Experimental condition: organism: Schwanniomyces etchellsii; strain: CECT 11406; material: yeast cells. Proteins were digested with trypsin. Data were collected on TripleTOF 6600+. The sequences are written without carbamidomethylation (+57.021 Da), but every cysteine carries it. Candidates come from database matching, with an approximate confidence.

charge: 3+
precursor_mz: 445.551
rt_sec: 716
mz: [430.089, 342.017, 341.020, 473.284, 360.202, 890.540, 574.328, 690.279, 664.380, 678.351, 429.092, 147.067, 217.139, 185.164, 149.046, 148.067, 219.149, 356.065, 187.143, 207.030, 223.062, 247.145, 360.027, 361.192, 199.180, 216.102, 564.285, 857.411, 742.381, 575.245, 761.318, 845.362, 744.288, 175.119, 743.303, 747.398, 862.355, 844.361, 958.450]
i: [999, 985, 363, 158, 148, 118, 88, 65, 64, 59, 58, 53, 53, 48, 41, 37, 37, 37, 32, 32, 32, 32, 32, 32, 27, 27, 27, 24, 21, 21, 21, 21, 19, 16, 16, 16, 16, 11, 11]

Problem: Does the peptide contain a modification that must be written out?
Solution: No.

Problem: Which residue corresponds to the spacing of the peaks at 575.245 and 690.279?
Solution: The separation is 115.034, consistent with aspartate (D) at residue mass 115.027.

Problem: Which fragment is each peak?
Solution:
- y1, 175.119
- a2, 217.139
- y3, 360.202
- y4, 473.284
- y5, 574.328
- b5, 575.245
- b6, 690.279
- y7-H2O, 742.381
- b7-H2O, 743.303
- b7-NH3, 744.288
- b7, 761.318
- b8-H2O, 844.361
- y8-H2O, 857.411
- b8, 862.355
- y9-H2O, 958.450

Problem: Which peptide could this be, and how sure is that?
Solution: LMNTDDATINAR - 99%

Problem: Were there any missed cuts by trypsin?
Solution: No missed cleavages.

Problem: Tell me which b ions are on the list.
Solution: b5, b6, b7 and b8.

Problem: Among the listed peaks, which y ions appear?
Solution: y1, y3, y4 and y5.